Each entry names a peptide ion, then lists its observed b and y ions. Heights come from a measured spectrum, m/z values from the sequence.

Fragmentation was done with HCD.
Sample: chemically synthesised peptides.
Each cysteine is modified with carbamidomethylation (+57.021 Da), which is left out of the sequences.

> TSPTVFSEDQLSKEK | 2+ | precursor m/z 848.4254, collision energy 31
147.11:5% [y1] 189.09:1% [b2] 276.16:2% [y2] 286.14:6% [b3]
387.19:13% [b4] 486.26:7% [b5] 633.32:5% [b6] 655.34:1% [y11^2]
720.36:1% [b7] 732.43:1% [y6] 754.39:1% [y13^2] 849.40:100% [b8]
1063.53:1% [y9] 1210.59:1% [y10]

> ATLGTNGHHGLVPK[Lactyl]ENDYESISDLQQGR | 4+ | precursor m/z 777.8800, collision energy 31
175.12:25% [y1] 232.14:16% [y2] 286.18:2% [b3] 316.15:14% [b10^3]
343.20:7% [b4] 360.20:19% [y3] 402.20:5% [y7^2] 445.22:3% [b9^2]
488.26:24% [y4] 530.27:5% [b11^2] 566.78:1% [y10^2] 579.80:9% [b12^2]
601.34:26% [y5] 615.31:1% [b7] 648.31:2% [y11^2] 650.97:1% [y16^3]
716.37:24% [y6] 728.39:4% [b14^2] 752.37:1% [b8] 769.37:6% [b21^3]
786.38:8% [y20^3] 792.91:4% [b15^2] 803.40:100% [y7] 849.93:5% [b16^2]
874.42:3% [b24^3] 889.43:7% [b9] 907.45:30% [b17^2] 916.48:10% [y8]
959.79:1% [b26^3] 975.96:1% [y16^2] 979.48:3% [y26^3] 988.98:11% [b18^2]
1003.52:14% [y9] 1025.49:1% [y17^2] 1053.50:5% [b19^2] 1059.53:6% [b11]
1097.01:9% [b20^2] 1132.56:10% [y10] 1158.60:37% [b12] 1254.59:1% [b23^2]
1295.62:2% [y11] 1584.81:1% [b15]

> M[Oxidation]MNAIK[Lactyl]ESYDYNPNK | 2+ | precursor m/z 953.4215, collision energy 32
147.11:44% [y1] 261.16:13% [y2] 279.08:73% [b2] 358.21:100% [y3]
393.13:31% [b3] 464.16:65% [b4] 472.25:28% [y4] 577.25:24% [b5]
635.31:17% [y5] 750.34:16% [y6] 823.35:22% [b13^2] 913.41:9% [y7]
1000.44:35% [y8] 1129.48:18% [y9] 1329.60:73% [y10] 1442.68:15% [y11]

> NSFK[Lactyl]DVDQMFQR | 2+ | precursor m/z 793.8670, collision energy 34
175.12:33% [y1] 202.08:23% [b2] 303.18:13% [y2] 349.15:24% [b3]
450.25:24% [y3] 549.27:5% [b4] 581.29:17% [y4] 619.80:3% [y9^2]
664.29:2% [b5] 693.33:5% [y10^2] 709.35:56% [y5] 763.36:3% [b6]
824.37:63% [y6] 923.44:44% [y7] 1038.47:100% [y8] 1238.58:57% [y9]
1385.65:13% [y10]

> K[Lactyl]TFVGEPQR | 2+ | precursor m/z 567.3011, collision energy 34
175.12:100% [y1] 302.17:21% [b2] 303.18:11% [y2] 400.23:20% [y3]
416.22:4% [b7^2] 449.24:10% [b3] 529.27:9% [y4] 586.29:24% [y5]
605.33:3% [b5] 685.36:13% [y6] 832.43:38% [y7] 933.48:22% [y8]

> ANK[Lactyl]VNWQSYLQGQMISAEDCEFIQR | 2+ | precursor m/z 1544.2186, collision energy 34
175.12:100% [y1] 386.20:82% [b3] 485.27:30% [b4] 563.33:33% [y4]

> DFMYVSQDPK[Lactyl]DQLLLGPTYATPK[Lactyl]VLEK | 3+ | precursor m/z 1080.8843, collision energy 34
147.11:9% [y1] 263.10:100% [b2] 276.16:6% [y2] 389.24:15% [y3]
394.14:85% [b3] 488.31:11% [y4] 557.21:43% [b4] 656.27:30% [b5]
659.87:8% [y11^2] 743.31:11% [b6] 785.48:84% [y6] 871.37:14% [b7]
886.52:41% [y7] 957.56:44% [y8] 986.39:4% [b8] 1010.49:4% [b17^2]
1120.62:30% [y9] 1221.67:12% [y10] 1318.73:45% [y11] 1375.75:65% [y12]
1488.83:20% [y13] 1526.65:3% [b12] 1601.91:12% [y14] 1639.73:4% [b13]

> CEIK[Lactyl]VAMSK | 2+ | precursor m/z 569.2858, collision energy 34
147.11:40% [y1] 234.14:78% [y2] 365.19:40% [y3] 424.75:12% [y7^2]
436.22:85% [y4] 489.27:6% [y8^2] 535.29:77% [y5] 735.41:100% [y6]
848.49:89% [y7] 977.53:18% [y8]

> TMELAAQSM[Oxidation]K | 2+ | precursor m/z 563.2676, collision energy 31
147.11:11% [y1] 233.10:100% [b2] 290.64:1% [y5^2] 294.15:12% [y2]
326.16:4% [y6^2] 362.14:54% [b3] 381.18:35% [y3] 382.70:2% [y7^2]
447.22:5% [y8^2] 475.22:2% [b4] 509.24:16% [y4] 512.74:1% [y9^2]
546.26:8% [b5] 580.28:42% [y5] 617.30:3% [b6] 651.31:68% [y6]
745.35:1% [b7] 764.40:48% [y7] 893.44:62% [y8] 1024.48:3% [y9]

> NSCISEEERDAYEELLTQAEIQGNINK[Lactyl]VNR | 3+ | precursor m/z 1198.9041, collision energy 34
175.12:81% [y1] 289.16:52% [y2] 388.23:28% [y3] 588.35:15% [y4]
702.39:46% [y5] 815.47:23% [y6] 929.52:18% [y7] 986.54:100% [y8]
1114.60:84% [y9] 1227.68:54% [y10] 1356.72:40% [y11] 1427.76:38% [y12]
1656.87:19% [y14]

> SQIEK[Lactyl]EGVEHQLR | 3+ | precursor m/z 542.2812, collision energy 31
175.12:58% [y1] 216.10:100% [b2] 288.20:12% [y2] 329.18:7% [b3]
341.69:8% [y5^2] 391.22:2% [y6^2] 416.26:21% [y3] 419.73:10% [y7^2]
458.22:13% [b4] 484.25:16% [y8^2] 553.32:36% [y4] 584.31:34% [y9^2]
605.29:6% [b10^2] 648.83:26% [y10^2] 658.34:3% [b5] 682.36:38% [y5]
705.37:51% [y11^2] 781.43:4% [y6] 838.45:35% [y7] 844.40:1% [b7]
943.47:1% [b8] 967.50:18% [y8] 1167.61:8% [y9] 1296.65:2% [y10]